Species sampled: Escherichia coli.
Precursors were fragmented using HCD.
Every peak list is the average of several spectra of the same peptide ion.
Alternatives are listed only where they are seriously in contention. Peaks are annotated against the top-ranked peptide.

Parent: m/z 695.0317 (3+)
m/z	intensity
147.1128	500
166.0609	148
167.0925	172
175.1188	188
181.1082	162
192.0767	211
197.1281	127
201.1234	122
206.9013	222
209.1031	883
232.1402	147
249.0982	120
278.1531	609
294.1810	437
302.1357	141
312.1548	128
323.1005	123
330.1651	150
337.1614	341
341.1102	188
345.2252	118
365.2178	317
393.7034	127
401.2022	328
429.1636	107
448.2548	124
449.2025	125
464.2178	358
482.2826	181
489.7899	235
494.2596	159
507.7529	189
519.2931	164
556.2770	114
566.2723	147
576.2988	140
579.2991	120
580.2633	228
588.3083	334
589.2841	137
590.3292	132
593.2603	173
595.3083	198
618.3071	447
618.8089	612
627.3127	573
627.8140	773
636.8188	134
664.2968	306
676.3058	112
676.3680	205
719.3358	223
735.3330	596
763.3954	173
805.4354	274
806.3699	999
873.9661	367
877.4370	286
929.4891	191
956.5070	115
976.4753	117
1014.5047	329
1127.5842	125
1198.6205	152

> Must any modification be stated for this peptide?
Yes, namely carbamidomethylation on H15.

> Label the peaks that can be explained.
175.12 y1 +R; 232.14 y2 +G; 345.23 y3 +I; 482.28 y4 +H; 676.37 y5 +H[+57.0215]; 763.40 y6 +S; 877.44 y7 +N; 1014.50 y8 +H; 507.75 y8^2; 1127.58 y9 +L; 1198.62 y10 +A; 805.44 y15^2; 873.97 y16^2 +H; 209.10 b2 +AH; 337.16 b3 +Q; 393.70 b8^2; 956.51 b10 +VA; 929.49 y17-NH3^2; 595.31 b12-NH3^2; 181.11 a2

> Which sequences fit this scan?
#1 AHQHGIAAVALHNSH[+57.0215]HIGR: 0.95

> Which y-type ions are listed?
y1, y2, y3, y4, y5, y6, y7, y8, y9, y10, y15 and y16.

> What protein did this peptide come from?
Hydroxycarboxylate dehydrogenase B (hcxB, P30178), residues 105 to 123.